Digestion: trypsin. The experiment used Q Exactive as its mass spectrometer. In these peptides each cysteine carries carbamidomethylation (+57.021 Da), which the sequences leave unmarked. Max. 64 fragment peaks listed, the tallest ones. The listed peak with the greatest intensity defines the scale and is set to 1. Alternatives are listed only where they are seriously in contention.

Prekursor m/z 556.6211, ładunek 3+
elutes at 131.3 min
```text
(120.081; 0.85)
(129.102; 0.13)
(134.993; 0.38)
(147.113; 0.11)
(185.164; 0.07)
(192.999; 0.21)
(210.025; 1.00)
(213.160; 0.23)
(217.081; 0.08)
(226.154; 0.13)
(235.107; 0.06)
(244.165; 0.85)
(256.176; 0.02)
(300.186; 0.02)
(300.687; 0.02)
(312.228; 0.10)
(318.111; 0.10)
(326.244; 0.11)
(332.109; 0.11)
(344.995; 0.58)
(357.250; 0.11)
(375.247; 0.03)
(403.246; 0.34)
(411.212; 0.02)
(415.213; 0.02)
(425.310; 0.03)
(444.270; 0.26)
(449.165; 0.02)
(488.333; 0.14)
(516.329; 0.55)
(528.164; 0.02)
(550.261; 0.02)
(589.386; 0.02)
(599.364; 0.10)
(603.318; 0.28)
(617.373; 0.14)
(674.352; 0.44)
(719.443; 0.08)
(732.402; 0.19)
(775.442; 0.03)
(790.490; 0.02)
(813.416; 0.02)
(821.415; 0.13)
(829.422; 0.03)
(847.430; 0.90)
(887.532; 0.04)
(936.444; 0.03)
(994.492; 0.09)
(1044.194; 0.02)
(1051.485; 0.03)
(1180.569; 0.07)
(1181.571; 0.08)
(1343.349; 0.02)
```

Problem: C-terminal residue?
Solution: Lysine, i.e. K.

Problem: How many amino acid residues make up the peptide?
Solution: Peptide length = 14 residues.

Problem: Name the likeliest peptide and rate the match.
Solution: {"RVFITDDFADMLPK": 0.99}

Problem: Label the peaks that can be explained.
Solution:
b2-NH3++	120.08
y1-H2O	129.10
y1	147.11
TD internal	217.08
y2-H2O	226.15
y2	244.17
b2	256.18
b5-H2O++	300.19
ADM internal	318.11
TDD internal	332.11
y3	357.25
a3	375.25
b3	403.25
y7++	411.21
b7-H2O++	415.21
DDFA internal	449.17
a4	488.33
b4	516.33
b5-H2O	599.36
y5	603.32
b5	617.37
y6	674.35
b6	732.40
y7	821.42
b7-H2O	829.42
b7	847.43
y8	936.44
b8	994.49
y9	1051.49
b10	1180.57
b10 iso1	1181.57

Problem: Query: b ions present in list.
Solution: b2, b3, b4, b5, b6, b7, b8 and b10.

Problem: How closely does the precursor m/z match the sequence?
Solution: The calculated m/z equals 556.6202; accordingly, the error equals +1.6 ppm.

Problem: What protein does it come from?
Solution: Endoplasmin homolog (enpl-1, Q22235), residues 393 to 406.

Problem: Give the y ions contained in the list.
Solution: y1, y2, y3, y5, y6, y7, y8 and y9.